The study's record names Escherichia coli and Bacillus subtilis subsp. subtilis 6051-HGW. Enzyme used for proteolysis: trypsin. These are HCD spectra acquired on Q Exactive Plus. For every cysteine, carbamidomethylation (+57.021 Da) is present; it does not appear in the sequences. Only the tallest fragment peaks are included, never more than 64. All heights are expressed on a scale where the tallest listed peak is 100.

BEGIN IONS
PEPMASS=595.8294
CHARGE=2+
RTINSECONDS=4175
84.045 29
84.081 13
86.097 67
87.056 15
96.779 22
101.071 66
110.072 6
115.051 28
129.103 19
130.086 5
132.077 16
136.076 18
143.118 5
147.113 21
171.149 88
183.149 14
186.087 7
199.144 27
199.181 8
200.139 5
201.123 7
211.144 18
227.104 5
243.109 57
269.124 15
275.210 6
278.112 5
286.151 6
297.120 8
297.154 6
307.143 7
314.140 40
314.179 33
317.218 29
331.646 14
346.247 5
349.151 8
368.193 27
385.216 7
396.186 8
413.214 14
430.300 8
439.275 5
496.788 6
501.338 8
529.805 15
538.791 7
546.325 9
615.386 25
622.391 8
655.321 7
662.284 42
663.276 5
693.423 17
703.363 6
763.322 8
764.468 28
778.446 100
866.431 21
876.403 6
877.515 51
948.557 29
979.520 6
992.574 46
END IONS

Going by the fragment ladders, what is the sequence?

Since the precursor at m/z 595.8294 has charge 2+, its neutral mass is 1189.644 Da.

The y-ion series, read from the C-terminus, with a start of 19.018 (water plus a proton):
y1 147.113: +128.095 = K
y3 317.218: +170.105 = a gap consistent with A + V, or G + L/I
y4 430.300: +113.082 = L/I
y5 501.338: +71.038 = A
y6 615.386: +114.048 = N
y7 778.446: +163.060 = Y
y8 877.515: +99.069 = V
y9 948.557: +71.042 = A
From the last y ion up to MH+: 242.09 = a gap consistent with N + Q

b ladder, starting at 1.007 for a proton, read from the N-terminus:
b? 115.051: +114.044 = possibly N, or G + G
b? 243.109: +128.058 = Q
b? 314.140: +71.031 = A
b? 413.214: +99.074 = V

Putting the steps together: <114.044>QAVYNAL<170.105>K. This is not a full sequence. Read L as L or I.

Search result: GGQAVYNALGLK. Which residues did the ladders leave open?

- GG: calculated 114.043, observed 114.044
- GL: calculated 170.106, observed 170.105
The whole peptide comes to 1189.646 Da, against 1189.644 measured.

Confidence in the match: 0.99
Identified fragments:
y7 778.446
imm L/I 86.097
imm Q 101.071
b3 243.109
y8 877.515
b4 314.140
y9 948.557
imm Q-17 84.045
y3 317.218
b2 115.051
y6 615.386
y1 147.113
y1-18 129.103
imm Y 136.076
a2 87.056
b5 413.214
imm K-17 84.081
b4-17 297.120
y4 430.300
y5 501.338
int. YNA 349.151
b5-17 396.186
int. GQ 186.087
a5 385.216
a4 286.151
y1-17 130.086
int. YN 278.112
Probable co-eluting peptide: VVDLAAYIAKK/2 at m/z 595.86, with b2 199.144, y2 275.210, y3 346.247, y5 622.391, y7 764.468, y9 992.574